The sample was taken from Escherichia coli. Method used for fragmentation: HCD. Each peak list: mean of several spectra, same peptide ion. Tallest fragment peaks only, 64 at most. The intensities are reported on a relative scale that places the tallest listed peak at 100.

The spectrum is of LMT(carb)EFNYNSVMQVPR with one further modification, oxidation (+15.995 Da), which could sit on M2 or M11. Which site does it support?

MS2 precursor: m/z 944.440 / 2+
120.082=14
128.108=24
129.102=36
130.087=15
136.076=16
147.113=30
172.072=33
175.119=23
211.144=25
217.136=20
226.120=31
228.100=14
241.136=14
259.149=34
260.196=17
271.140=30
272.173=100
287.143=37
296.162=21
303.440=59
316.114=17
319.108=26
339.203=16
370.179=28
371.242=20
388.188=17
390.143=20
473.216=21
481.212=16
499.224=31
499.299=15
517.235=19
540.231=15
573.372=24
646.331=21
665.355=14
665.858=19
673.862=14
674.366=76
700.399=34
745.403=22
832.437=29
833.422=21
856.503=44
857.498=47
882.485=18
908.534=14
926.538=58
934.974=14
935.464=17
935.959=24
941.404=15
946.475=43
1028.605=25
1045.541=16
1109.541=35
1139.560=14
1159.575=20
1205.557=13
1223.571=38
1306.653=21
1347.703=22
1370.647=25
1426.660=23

Modification site M11, peptide LMT(carb)EFNYNSVM(ox)QVPR. Checked against y8 at 946.475, y9 at 1109.541 and y10 at 1223.571: M11 fits, no fit for M2.

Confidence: very high, 99%
Peak annotations:
ion	m/z
y2	272.173
y8	946.475
y10	1223.571
y9	1109.541
y7	832.437
y11	1370.647
y1	175.119
y6	745.403
y11-CH4SO	1306.653
y5	646.331
a2	217.136
y3	371.242
y10-CH4SO	1159.575
y8-CH4SO	882.485
Y immonium	136.076
y9-CH4SO	1045.541
y4	499.299
F immonium	120.082
y10-H2O	1205.557